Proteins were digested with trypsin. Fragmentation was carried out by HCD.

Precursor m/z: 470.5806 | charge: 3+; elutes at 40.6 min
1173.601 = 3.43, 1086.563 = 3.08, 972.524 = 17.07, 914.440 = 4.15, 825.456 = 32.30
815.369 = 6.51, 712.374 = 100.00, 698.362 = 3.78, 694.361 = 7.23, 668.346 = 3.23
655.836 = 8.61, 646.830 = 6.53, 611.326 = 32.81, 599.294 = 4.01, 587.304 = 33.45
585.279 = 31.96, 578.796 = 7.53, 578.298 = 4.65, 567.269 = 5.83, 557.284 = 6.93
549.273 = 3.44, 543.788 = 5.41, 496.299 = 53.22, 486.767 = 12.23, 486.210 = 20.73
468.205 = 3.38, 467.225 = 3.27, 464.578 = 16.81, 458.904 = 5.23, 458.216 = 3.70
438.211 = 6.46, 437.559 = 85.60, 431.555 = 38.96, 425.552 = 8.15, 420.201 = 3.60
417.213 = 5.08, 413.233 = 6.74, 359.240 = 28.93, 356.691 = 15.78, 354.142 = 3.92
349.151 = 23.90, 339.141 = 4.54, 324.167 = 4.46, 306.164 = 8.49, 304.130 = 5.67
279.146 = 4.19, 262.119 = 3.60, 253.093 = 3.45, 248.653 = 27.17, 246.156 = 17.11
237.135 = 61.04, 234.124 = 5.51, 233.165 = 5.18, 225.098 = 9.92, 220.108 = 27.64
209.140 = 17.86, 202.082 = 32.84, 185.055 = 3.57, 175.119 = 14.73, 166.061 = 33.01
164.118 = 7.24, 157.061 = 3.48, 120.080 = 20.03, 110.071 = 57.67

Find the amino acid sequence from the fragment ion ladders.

Charge 3+ and m/z 470.5806 put the neutral mass of the precursor at 1408.720 Da.

y series, C-terminal residue first, counted from water plus a proton (19.018):
y1 175.119: +156.101 = R
y2 246.156: +71.037 = A
y3 359.240: +113.084 = L/I
y4 496.299: +137.059 = H
y5 611.326: +115.027 = D
y6 712.374: +101.048 = T
y7 825.456: +113.082 = L/I
y8 972.524: +147.068 = F
y9 1086.563: +114.039 = N
y10 1173.601: +87.038 = S
Going from the last y ion to the whole peptide (MH+): 236.13 = possibly H + V

Start at 1.007 (a proton) and follow the b series from the N-terminus:
b2 237.135: +236.128 = possibly H + V
b3 324.167: +87.032 = S
b4 438.211: +114.044 = N
b5 585.279: +147.068 = F
b6 698.362: +113.083 = L/I
b8 914.440: +216.078 = possibly D + T, or E + S

Result: <gap 236.128>SNFLTDHLAR, incomplete where a mass is shown. I and L are not distinguished.

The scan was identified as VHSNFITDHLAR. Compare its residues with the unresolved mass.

VH weighs 236.127, for the gap of 236.128.
The peptide's calculated mass is 1408.721 Da.

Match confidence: very high, 99%
Labelled peaks: 175.119: y1 +R | 246.156: y2 +A | 359.240: y3 +L | 496.299: y4 +H | 248.653: y4^2+ | 611.326: y5 +D | 306.164: y5^2+ | 712.374: y6 +T | 356.691: y6^2+ | 825.456: y7 +I | 413.233: y7^2+ | 972.524: y8 +F | 486.767: y8^2+ | 1086.563: y9 +N | 543.788: y9^2+ | 1173.601: y10 +S | 587.304: y10^2+ | 655.836: y11^2+ +H | 437.559: y11^3+ | 237.135: b2 +VH | 324.167: b3 +S | 438.211: b4 +N | 585.279: b5 +F | 698.362: b6 +I | 914.440: b8 +TD | 694.361: y6-H2O | 578.298: y10-H2O^2+ | 578.796: y10-NH3^2+ | 646.830: y11-H2O^2+ | 420.201: b4-H2O | 567.269: b5-H2O | 209.140: a2 | 557.284: a5 | 464.578: p-H2O^3+ | 202.082: int. SN | 225.098: int. HS | 234.124: int. NF-CO | 253.093: int. DH | 262.119: int. NF | 339.141: int. HSN | 349.151: int. SNF | 354.142: int. TDH | 467.225: int. ITDH | 486.210: int. HSNF | 110.071: Imm-H | 120.080: Imm-F